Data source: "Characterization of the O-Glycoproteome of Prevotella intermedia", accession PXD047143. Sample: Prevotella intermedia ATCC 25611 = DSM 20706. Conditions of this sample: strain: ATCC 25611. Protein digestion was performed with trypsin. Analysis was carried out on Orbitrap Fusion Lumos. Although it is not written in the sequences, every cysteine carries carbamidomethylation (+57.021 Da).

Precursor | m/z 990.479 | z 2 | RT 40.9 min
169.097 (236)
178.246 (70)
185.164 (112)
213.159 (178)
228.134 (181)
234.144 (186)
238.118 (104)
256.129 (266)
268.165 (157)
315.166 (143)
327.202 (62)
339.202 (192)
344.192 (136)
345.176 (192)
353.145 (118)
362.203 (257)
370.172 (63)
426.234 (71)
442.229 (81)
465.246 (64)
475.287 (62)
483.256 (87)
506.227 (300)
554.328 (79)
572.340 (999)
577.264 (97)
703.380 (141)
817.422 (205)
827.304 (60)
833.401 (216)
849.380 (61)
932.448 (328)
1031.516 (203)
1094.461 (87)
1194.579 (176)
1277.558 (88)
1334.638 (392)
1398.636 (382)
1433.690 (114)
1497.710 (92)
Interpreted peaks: y5 at 572.340, y12-CH4SO at 1334.638, y12 at 1398.636, y8 at 932.448, internal SPA at 256.129, y3 at 362.203, internal PA at 169.097, y15++ at 833.401, y7 at 817.422, y9 at 1031.516, internal PIQ at 339.202, y3-NH3 at 345.176, y2 at 234.144, b2 at 228.134, y10 at 1194.579, internal PAV at 268.165, b3 at 315.166, y6 at 703.380, y3-H2O at 344.192, internal SPA-H2O at 238.118, y13 at 1497.710, b5 at 483.256, y5-H2O at 554.328, internal PIQS at 426.234, b5-H2O at 465.246, internal NSPA at 370.172, y4 at 475.287
Best match: INSPAVGM(ox)YVDNMPIQSK
Estimated confidence: 0.99
Modified residues: oxidation on M8
Cleavages seen: 13 of 17
Neutral mass: 1978.943 Da
Order not shown by the fragments: I1-N2, P4-A5, G7-M8, S17-K18